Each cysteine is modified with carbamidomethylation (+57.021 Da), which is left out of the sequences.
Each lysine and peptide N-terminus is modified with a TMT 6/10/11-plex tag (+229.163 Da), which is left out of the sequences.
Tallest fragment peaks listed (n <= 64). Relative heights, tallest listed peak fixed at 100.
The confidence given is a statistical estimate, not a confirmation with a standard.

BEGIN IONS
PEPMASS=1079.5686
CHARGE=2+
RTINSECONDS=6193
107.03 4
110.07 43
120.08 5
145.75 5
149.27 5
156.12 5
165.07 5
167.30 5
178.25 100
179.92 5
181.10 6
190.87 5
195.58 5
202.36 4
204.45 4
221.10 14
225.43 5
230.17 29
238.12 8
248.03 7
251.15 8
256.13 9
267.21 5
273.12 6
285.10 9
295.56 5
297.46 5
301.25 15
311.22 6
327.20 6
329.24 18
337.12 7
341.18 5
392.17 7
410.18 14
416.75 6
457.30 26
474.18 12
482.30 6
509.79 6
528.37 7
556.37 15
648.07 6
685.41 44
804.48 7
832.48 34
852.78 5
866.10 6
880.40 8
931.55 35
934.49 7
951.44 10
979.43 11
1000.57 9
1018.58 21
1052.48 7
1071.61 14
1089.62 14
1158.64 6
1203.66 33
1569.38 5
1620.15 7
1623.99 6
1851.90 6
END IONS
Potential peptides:
1) VQVEFVSANPTGLLHM[Oxidation]GN - confident
Precursor error: +6.3 ppm; Explained intensity: 59%; Protein: Arginine--tRNA ligase (argS, B8FZ89); Order not shown by the fragments: P10-L14, M16-N18
Peak assignments:
mz,ion
110.07,Imm-H
120.08,Imm-F
230.17,whole tag
238.12,int PTG-18
251.15,int LH
256.13,int PTG
273.12,y3-64
285.10,int HM[Oxidation]
301.25,a1
329.24,b1
337.12,y3
410.18,y4-64
457.30,b2
474.18,y4
482.30,int PTGLL
528.37,a3
556.37,b3
685.41,b4
804.48,a5
832.48,b5
931.55,b6
1000.57,b7-18
1018.58,b7
1052.48,y10-17
1071.61,b8-18
1089.62,b8
1203.66,b9

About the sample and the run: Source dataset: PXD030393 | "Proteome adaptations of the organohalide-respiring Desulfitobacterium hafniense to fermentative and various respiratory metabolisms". The sample was sourced from Desulfitobacterium hafniense DCB-2. Recorded for this sample: strain: DCB-2; material: cells; extract: OFF-Gel peptide fraction; fraction: 05. The enzyme used for digestion was trypsin. Instrument = Orbitrap Fusion Lumos; fragmentation = HCD.